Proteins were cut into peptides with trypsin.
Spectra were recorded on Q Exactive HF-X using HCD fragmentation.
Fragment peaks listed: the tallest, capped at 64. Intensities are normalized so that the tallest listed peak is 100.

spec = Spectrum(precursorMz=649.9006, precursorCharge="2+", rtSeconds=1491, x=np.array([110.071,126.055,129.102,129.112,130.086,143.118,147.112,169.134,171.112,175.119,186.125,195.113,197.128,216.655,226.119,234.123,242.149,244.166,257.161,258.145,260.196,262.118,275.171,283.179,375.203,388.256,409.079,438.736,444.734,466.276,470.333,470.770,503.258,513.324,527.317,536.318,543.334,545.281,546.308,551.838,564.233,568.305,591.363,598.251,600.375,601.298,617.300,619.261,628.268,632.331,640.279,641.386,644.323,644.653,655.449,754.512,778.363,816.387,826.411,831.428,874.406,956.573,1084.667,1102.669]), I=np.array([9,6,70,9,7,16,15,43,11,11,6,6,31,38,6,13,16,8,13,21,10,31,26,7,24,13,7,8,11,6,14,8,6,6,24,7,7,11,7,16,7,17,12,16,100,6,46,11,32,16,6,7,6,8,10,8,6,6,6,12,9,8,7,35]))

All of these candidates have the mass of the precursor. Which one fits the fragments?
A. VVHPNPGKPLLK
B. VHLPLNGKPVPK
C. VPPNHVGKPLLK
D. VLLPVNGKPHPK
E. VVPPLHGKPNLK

Candidate C. Matches among the b and y ions: 5 for A, 4 for B, 9 for C, 3 for D and 3 for E.

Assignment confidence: almost certain, 99%
Annotation: 110.071: immonium H, 129.102: y1-H2O+, 130.086: y1-NH3+, 147.112: y1+, 169.134: a2+, 197.128: b2+, 260.196: y2+, 470.333: y4+, 545.281: b5+, 551.838: y10++, 641.386: precursor-NH3++, 655.449: y6+, 754.512: y7+, 1102.669: y10+